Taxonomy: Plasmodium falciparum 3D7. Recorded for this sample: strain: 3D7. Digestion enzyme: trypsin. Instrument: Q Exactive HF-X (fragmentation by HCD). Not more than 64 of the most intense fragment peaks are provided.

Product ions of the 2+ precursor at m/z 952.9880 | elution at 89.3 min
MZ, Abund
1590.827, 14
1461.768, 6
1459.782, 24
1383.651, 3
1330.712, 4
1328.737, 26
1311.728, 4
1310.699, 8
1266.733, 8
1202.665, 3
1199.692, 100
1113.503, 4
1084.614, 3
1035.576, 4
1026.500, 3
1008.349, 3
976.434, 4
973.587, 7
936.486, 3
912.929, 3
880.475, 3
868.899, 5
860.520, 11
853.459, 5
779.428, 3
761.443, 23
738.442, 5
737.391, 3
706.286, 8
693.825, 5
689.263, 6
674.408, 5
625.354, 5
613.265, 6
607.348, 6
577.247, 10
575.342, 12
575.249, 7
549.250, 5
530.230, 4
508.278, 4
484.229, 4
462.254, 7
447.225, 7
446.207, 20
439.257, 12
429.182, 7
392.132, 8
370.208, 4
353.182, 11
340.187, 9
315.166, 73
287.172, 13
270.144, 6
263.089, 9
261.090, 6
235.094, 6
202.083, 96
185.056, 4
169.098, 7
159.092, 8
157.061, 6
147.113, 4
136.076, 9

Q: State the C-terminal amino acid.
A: K, that is, lysine.

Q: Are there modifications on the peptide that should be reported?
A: No modifications to list.

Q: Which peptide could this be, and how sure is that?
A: SNIMMEPELVSVIDTVK
Certainty: very high

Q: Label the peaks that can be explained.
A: y1 147.113, b2-NH3 185.056, b2 202.083, int. MM-CO 235.094, int. ME 261.090, int. MM 263.089, a3 287.172, b3 315.166, int. PEL 340.187, int. MME 392.132, b4-NH3 429.182, int. PELV 439.257, b4 446.207, y4 462.254, a5 549.250, y5 575.342, b5 577.247, int. PELVSV 625.354, y6 674.408, b6-NH3 689.263, b6 706.286, y7 761.443, y8 860.520, y9 973.587, y10-H2O 1084.614, y11 1199.692, y12-NH3 1311.728, y12 1328.737, y13 1459.782, y14 1590.827